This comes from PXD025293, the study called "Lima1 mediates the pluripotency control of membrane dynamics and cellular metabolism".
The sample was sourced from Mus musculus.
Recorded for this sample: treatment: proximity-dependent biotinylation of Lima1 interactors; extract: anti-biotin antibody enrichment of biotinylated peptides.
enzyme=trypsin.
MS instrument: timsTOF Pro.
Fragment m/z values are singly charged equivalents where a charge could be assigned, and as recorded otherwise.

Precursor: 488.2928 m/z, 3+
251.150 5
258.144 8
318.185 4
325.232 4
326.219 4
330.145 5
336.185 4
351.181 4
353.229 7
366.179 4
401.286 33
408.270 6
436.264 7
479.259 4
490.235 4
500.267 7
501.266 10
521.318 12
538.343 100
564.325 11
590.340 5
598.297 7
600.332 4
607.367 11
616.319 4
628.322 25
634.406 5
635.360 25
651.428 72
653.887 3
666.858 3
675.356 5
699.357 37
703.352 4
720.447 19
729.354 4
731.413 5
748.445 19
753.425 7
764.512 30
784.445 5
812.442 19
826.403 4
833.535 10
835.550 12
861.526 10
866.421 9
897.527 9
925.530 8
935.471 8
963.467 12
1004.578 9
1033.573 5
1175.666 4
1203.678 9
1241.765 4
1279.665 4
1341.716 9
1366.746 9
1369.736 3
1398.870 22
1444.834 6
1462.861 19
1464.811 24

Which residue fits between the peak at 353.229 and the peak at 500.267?
Peak-to-peak difference 147.038; matches methionine (M) with oxidation, residue mass 147.035.

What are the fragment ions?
{"401.286": "y3", "538.343": "y4", "651.428": "y5", "326.219": "y5²⁺", "764.512": "y6", "835.550": "y7", "653.887": "y11²⁺", "353.229": "b3", "500.267": "b4", "628.322": "b5", "699.357": "b6", "812.442": "b7", "925.530": "b8", "1175.666": "b10", "521.318": "y4-NH3", "634.406": "y5-NH3", "436.264": "b4-CH4SO", "564.325": "b5-CH4SO", "635.360": "b6-CH4SO", "748.445": "b7-CH4SO", "861.526": "b8-CH4SO", "325.232": "a3", "784.445": "a7", "897.527": "a8", "1462.861": "precursor", "251.150": "internal-LH"}

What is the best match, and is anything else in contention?
RPVM(+15.99)QALLHIIR [0.99]

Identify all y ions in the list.
y3, y4, y5, y6, y7 and y11.

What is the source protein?
Importin-7 (Ipo7, Q9EPL8), residues 540 to 551.

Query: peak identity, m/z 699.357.
Assignment for m/z 699.357: b6, i.e. the first 6 residues (RPVMQA), charge 1+.